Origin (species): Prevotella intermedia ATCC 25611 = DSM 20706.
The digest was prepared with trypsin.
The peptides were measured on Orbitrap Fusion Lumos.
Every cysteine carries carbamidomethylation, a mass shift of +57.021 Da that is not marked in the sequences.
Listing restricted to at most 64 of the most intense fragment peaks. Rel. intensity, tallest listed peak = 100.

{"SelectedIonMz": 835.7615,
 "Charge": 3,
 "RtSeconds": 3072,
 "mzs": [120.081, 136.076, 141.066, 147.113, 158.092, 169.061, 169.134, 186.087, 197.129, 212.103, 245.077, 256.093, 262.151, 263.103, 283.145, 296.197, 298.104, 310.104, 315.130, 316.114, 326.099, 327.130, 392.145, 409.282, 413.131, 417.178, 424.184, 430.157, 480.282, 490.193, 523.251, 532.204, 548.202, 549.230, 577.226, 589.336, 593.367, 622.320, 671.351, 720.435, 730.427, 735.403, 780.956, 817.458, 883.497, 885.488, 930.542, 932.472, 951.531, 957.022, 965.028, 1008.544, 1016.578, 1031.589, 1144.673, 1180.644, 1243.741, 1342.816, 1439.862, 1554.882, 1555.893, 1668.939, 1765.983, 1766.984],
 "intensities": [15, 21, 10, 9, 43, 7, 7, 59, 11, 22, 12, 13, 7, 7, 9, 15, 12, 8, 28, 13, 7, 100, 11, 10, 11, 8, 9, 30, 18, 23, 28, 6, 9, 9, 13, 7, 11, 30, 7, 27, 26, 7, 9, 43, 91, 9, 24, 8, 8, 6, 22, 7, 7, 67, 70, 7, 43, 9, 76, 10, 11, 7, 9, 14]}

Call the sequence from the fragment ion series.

The precursor m/z of 835.7615 at charge 3+ translates to a neutral mass of 2504.263 Da.

y series, C-terminal residue first, counted from water plus a proton (19.018):
y1 147.113: +128.095 = K
y? 480.282: +333.169 = an open gap
y? 593.367: +113.085 = L/I
y? 730.427: +137.060 = H
y? 817.458: +87.031 = S
y? 930.542: +113.084 = L/I
y? 1031.589: +101.047 = T
y? 1144.673: +113.084 = L/I
y? 1243.741: +99.068 = V
y? 1342.816: +99.075 = V
y? 1439.862: +97.046 = P
y? 1554.882: +115.020 = D
y? 1668.939: +114.057 = N
y? 1765.983: +97.044 = P
MH+ - last y ion: 739.29 = an open gap

b ions read from the N-terminal end; the starting point is a proton (1.007):
b2 186.087: +185.080 = a gap that could be A + N, or G + Q
b3 315.130: +129.043 = E
b4 430.157: +115.027 = D
b5 577.226: +147.069 = F

Joining the ladders at b 577.226 and y 1765.983: 163.07 = Y

These singly charged ions give only part of the sequence: [185.080]EDFYPNDPVVLTLSHL[333.169]K. Each L may be isoleucine.

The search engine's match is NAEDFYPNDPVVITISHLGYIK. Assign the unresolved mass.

Gap 185.080 -> NA (185.080)
Gap 333.169 -> GYI (333.169)
Peptide mass: 2504.259 Da (calculated).

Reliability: high, 99%
Interpreted peaks: int PND (327.13), y16²⁺ (883.50), y13 (1439.86), y10 (1144.67), y9 (1031.59), b2 (186.09), a2 (158.09), y11 (1243.74), y7 (817.46), b4 (430.16), int PNDPVV (622.32), int PNDPV (523.25), b3 (315.13), y13²⁺ (720.44), y6 (730.43), y8 (930.54), int YPND (490.19), int PN (212.10), y17²⁺ (965.03), immonium Y (136.08), y4 (480.28), immonium F (120.08), int PVV (296.20), y16 13C (1766.98), b5 (577.23), int AED (316.11), int ED (245.08), b3-NH3 (298.10), b4-NH3 (413.13), int PV (197.13), int EDF (392.15), y5 (593.37), y14 13C (1555.89), y14 (1554.88), int PVVI (409.28), a5 (549.23), y16 (1765.98), y12 (1342.82), int PNDP (424.18), y1 (147.11), int PV-CO (169.13), b2-NH3 (169.06), int DF (263.10), y15 (1668.94)